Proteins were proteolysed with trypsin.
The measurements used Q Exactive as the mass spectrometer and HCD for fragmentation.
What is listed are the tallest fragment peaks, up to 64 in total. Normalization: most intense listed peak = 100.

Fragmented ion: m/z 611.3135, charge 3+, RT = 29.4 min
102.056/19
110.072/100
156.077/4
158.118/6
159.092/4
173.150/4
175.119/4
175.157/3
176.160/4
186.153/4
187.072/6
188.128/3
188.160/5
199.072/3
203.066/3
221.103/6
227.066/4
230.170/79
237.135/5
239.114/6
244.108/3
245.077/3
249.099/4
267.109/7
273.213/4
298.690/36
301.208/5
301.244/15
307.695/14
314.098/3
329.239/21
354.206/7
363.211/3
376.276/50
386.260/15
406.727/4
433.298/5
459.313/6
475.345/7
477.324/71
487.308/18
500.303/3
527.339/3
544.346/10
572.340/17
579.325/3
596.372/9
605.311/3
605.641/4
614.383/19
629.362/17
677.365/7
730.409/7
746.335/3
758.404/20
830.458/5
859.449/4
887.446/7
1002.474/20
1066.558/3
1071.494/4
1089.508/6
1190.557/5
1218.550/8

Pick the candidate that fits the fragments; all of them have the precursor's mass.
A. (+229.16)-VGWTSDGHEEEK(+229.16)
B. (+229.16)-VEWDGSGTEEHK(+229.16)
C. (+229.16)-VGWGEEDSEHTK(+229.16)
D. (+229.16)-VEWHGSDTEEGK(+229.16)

C
Matched b and y ion counts: 4 for A, 3 for B, 14 for C and 3 for D.

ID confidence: 99%
Ion assignments:
mz,ion
102.056,E immonium
110.072,H immonium
159.092,W immonium
187.072,GE internal
203.066,DS internal
221.103,HT-H2O internal
227.066,ED-H2O internal
230.170,intact tag
239.114,HT internal
244.108,GW internal
245.077,ED internal
249.099,EH-H2O internal
267.109,EH internal
298.690,y3-H2O 2+
301.244,a1
307.695,y3 2+
329.239,b1
363.211,y4-H2O 2+
376.276,y1
386.260,b2
406.727,y5-H2O 2+
459.313,y2-H2O
477.324,y2
544.346,a3
572.340,b3
596.372,y3-H2O
605.311,p-H2O 3+
605.641,p-NH3 3+
614.383,y3
629.362,b4
730.409,a5
758.404,b5
830.458,y5
859.449,a6
887.446,b6
1002.474,b7
1071.494,b8-H2O
1089.508,b8
1190.557,a9
1218.550,b9